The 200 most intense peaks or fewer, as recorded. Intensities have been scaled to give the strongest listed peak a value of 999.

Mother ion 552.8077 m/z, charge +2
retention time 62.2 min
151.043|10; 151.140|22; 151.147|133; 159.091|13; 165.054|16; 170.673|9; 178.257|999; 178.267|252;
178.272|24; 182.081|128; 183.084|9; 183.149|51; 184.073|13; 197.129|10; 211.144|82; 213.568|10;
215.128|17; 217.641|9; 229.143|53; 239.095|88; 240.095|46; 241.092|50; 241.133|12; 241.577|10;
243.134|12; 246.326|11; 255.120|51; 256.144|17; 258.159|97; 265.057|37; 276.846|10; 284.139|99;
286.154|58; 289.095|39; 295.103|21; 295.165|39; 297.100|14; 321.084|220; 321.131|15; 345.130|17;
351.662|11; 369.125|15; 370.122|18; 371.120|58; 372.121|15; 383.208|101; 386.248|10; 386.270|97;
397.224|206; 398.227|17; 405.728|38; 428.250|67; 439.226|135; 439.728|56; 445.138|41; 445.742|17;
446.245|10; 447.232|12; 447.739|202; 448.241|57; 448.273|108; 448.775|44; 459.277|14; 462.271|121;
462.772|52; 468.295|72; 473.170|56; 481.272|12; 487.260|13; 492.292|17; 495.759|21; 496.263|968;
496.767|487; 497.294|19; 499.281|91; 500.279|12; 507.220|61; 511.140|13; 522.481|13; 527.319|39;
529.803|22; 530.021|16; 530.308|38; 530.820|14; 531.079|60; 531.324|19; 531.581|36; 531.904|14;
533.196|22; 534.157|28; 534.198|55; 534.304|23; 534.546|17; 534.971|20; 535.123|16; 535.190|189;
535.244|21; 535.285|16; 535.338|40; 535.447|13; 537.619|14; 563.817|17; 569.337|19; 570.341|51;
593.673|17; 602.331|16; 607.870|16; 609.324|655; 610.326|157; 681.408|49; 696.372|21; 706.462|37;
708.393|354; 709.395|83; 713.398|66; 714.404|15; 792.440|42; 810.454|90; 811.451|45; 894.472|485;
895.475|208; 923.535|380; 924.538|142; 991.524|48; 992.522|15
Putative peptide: LPWVGKELY
Chance of being right: 99%
Alternative assignments: none in contention
Formula: C55H81N11O13; Calculated mass: 1103.6015 Da; Precursor mass error: -0.6 ppm; Intensity explained: 59%; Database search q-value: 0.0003; Source protein: Nuclear cap-binding protein subunit 1 (NCBP1, Q09161); Location: 177-185; Species: Homo sapiens; Order not fixed by the main ion series: G5-K6
Interpreted peaks:
ion	m/z
W immonium	159.091
y1	182.081
y1+i	183.084
a2	183.149
b2	211.144
internal EL	243.134
internal PW-CO	256.144
internal WV-CO	258.159
internal PW	284.139
internal WV	286.154
y2	295.165
internal PWV	383.208
b3	397.224
b3+i	398.227
b7²⁺	405.728
internal GKEL	428.250
y7-NH3²⁺	439.226
y7-NH3²⁺+i	439.728
y7²⁺	447.739
y7²⁺+i	448.241
b8²⁺	462.271
b8²⁺+i	462.772
y8-H2O²⁺	487.260
y8²⁺	496.263
y8²⁺+i	496.767
y5	609.324
y5+i	610.326
b6	681.408
y6	708.393
y6+i	709.395
b7-H2O	792.440
b7	810.454
b7+i	811.451
y7	894.472
y7+i	895.475
b8	923.535
b8+i	924.538
y8	991.524
y8+i	992.522

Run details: The sample was sourced from Homo sapiens. No protease was added before measurement. Spectra from Orbitrap Fusion Lumos, fragmentation method CID.